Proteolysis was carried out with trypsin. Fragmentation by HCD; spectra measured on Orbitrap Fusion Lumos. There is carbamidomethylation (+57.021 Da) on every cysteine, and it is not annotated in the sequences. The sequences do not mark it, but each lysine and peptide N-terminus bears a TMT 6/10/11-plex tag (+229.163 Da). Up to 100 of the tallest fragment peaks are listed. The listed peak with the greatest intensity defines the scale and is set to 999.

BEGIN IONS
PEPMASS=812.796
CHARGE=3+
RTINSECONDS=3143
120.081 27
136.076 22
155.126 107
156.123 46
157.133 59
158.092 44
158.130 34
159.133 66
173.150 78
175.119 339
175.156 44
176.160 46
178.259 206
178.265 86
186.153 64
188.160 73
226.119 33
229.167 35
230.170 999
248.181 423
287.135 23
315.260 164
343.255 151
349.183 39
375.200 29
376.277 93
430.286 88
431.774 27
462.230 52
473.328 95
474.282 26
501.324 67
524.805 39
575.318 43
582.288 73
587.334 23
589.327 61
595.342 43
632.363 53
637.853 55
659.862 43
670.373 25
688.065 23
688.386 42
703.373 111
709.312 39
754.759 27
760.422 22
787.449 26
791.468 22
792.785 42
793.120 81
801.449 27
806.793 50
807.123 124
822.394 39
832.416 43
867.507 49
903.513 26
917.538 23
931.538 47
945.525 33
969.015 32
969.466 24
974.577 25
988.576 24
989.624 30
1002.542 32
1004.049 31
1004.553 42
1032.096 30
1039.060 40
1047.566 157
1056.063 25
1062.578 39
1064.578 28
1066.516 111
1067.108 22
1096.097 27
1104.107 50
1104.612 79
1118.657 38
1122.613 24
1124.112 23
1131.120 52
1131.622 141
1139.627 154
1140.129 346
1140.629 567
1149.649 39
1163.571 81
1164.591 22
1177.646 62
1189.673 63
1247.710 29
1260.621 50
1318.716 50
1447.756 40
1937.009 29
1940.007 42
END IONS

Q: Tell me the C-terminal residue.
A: Arginine (R)

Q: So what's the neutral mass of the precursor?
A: 2435.366 Da, obtained as 3 × (m/z − 1.00728).

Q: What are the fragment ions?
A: y1 +R at 175.12 | y3 +AE at 375.20 | y4 +S at 462.23 | y5 +L at 575.32 | y6 +Q at 703.37 | y7 +E at 832.42 | y8 +K at 1189.67 | y8(2+) at 595.34 | y9 +E at 1318.72 | y9(2+) at 659.86 | y10 +E at 1447.76 | y13(2+) +AMK at 1004.05 | y14(2+) +S at 1047.57 | b1 +I at 343.26 | b2 +S at 430.29 | b3 +A at 501.32 | b4 +M at 632.36 | b5 +K at 989.62 | b6 +E at 1118.66 | b7 +E at 1247.71 | b9(2+) +KE at 867.51 | b10(2+) +Q at 931.54 | b13(2+) +LSA at 1067.11 | y1-17 at 158.09 | y2-17 at 287.14 | y14-17(2+) at 1039.06 | a1 at 315.26 | a3 at 473.33 | precursor-18(3+) at 806.79 | precursor-17(3+) at 807.12 | whole tag at 230.17 | y13(2+) iso1 at 1004.55

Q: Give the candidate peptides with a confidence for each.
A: ISAMKEEKEQLSAER
Confidence in the match: 99%

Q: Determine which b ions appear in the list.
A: b1, b2, b3, b4, b5, b6, b7, b9, b10 and b13.